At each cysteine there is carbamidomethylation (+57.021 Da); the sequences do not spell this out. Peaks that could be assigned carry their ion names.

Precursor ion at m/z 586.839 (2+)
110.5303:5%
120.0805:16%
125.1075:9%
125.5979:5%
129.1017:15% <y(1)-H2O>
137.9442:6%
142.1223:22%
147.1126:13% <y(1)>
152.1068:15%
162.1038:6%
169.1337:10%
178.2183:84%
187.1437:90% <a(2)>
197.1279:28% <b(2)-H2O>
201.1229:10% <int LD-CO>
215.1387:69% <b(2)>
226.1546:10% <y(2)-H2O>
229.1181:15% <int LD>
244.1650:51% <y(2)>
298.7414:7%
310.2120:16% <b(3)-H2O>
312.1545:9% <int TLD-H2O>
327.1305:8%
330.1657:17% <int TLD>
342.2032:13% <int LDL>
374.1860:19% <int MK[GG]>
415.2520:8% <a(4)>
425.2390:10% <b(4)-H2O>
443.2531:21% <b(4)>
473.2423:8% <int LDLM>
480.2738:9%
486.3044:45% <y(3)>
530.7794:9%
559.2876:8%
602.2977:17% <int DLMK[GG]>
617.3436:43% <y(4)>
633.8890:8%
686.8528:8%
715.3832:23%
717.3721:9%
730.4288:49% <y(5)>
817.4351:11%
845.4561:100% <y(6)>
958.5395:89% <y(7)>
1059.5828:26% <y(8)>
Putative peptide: LTLDLMK[GG]PK
Est. probability: 0.99
PTMs: a diglycine remnant of ubiquitin on K7; Chemical formula: C52H93N13O15S; Calculated monoisotopic mass: 1171.6635 Da; Share of listed intensity explained: 74%; Bond coverage: 8 of 8; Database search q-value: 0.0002

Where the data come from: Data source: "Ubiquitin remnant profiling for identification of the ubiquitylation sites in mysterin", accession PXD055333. organism=Homo sapiens. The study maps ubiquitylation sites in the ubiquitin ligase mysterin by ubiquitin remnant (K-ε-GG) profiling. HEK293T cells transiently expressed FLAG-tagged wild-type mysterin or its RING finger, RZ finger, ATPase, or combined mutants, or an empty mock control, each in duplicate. Experimental condition: strain: HEK293T; material: cells; genotype: mysterin RZ finger mutant (H4509A) overexpression; extract: K-ε-GG ubiquitin remnant peptide enrichment. Proteolysis was carried out with trypsin. Instrument used: Orbitrap Fusion Lumos. Fragmentation used: HCD.